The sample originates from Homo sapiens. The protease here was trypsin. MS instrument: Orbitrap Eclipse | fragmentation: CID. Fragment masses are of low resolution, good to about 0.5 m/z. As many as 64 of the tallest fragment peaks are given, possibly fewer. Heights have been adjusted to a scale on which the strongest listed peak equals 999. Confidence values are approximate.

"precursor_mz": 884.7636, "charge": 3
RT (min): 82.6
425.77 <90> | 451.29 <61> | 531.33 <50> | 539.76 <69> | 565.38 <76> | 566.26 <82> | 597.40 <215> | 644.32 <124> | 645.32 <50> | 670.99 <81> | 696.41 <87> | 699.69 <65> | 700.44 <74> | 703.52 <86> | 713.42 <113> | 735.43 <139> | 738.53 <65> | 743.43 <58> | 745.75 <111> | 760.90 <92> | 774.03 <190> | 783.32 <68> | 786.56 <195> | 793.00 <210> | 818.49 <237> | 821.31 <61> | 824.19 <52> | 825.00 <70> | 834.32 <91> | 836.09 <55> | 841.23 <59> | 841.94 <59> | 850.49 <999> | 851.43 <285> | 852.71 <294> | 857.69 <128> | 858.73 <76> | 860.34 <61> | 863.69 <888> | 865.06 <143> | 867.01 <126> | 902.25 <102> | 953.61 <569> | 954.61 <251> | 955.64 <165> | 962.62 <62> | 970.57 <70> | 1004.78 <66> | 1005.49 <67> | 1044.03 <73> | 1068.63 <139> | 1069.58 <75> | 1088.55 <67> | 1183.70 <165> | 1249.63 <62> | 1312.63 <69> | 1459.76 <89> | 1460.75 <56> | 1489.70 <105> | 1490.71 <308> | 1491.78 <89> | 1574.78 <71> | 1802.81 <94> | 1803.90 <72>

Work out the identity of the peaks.
425.77 is b4(2+), 531.33 is y4, 539.76 is b6(2+), 566.26 is b2, 597.40 is b7(2+), 644.32 is y5, 645.32 is y5 iso1, 670.99 is b8(2+), 696.41 is b3-NH3 or y17(3+), 713.42 is b3, 735.43 is b9(2+), 743.43 is y6, 745.75 is y18(3+), 793.00 is b10(2+), 850.49 is b4 or b11(2+), 902.25 is y15(2+), 953.61 is y8, 954.61 is y8 iso1, 970.57 is y16(2+), 1044.03 is y17(2+), 1068.63 is y9, 1069.58 is y9 iso1, 1183.70 is y10, 1459.76 is y12, 1460.75 is y12 iso1, 1574.78 is y13, 1802.81 is y15, 1803.90 is y15 iso1

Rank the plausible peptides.
[TMTpro]-NM[Oxidation]FHPMDFEDDPLVLNEIR - 99%